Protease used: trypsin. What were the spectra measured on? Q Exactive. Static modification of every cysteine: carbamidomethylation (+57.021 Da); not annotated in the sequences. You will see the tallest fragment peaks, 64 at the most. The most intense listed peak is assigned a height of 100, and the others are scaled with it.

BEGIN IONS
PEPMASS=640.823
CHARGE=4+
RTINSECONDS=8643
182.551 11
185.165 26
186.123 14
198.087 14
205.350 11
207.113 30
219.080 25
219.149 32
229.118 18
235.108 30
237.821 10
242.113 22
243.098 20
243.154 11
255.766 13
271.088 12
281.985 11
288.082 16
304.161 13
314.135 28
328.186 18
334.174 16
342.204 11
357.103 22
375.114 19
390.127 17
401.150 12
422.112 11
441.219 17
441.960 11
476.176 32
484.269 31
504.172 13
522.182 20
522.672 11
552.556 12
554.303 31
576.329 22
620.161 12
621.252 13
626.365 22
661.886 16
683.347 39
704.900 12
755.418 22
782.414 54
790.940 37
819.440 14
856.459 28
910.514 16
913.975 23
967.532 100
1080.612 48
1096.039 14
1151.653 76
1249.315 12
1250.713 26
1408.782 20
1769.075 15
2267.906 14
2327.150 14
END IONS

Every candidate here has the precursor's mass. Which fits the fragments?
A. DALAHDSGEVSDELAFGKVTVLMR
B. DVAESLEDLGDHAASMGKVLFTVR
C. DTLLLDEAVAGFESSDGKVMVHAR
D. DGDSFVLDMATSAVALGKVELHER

(D)

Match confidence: 0.99
Interpreted peaks: {"internal-GK": 186.123, "internal-SF-CO": 207.113, "internal-LD": 229.118, "internal-SF": 235.108, "b3": 288.082, "y2": 304.161, "internal-VLD": 328.186, "internal-SFV": 334.174, "internal-VEL": 342.204, "b4-H2O": 357.103, "b4": 375.114, "y3": 441.219, "y8²⁺": 484.269, "b5-H2O": 504.172, "b5": 522.182, "y4": 554.303, "y10²⁺": 576.329, "b6": 621.252, "y5": 683.347, "y13²⁺": 704.900, "y14²⁺": 755.418, "y6": 782.414, "y15²⁺": 790.940, "y16²⁺": 856.459, "y7": 910.514, "y17²⁺": 913.975, "y8": 967.532, "y9": 1080.612, "y10": 1151.653, "y11": 1250.713, "y13": 1408.782}